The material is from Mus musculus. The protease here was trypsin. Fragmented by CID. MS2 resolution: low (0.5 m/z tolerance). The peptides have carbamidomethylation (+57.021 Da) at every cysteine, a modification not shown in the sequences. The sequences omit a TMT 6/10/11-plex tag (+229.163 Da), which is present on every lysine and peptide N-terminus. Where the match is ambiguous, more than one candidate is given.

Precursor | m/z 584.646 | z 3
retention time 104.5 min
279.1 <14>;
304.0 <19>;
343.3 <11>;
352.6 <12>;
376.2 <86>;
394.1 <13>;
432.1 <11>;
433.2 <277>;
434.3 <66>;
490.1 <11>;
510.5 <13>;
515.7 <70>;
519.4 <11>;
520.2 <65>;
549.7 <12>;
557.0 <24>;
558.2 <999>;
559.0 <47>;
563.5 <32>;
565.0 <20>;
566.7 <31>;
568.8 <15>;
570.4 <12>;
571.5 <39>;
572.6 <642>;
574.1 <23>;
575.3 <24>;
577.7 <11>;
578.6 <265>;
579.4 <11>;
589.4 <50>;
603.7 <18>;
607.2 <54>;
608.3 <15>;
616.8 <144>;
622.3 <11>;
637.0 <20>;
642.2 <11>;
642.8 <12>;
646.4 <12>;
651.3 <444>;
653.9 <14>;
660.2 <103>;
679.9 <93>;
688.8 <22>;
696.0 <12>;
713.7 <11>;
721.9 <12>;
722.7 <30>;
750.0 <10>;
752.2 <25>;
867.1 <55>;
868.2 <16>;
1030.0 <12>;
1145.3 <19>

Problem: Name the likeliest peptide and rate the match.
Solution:
#1 FLVYDYDSSGK [firm, 99%]

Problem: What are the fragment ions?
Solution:
376.2  y1
433.2  y2
515.7  b6²⁺
520.2  y3
578.6  p-H2O³⁺
589.4  b3
607.2  y4
608.3  y4 iso1
616.8  b8²⁺
651.3  b9-H2O²⁺
660.2  b9²⁺
679.9  b10-H2O²⁺ or y10-NH3²⁺
752.2  b4

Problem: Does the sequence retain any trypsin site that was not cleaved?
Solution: No.

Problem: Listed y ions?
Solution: y1, y2, y3 and y4.

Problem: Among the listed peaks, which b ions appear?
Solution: b3, b4, b6, b8 and b9.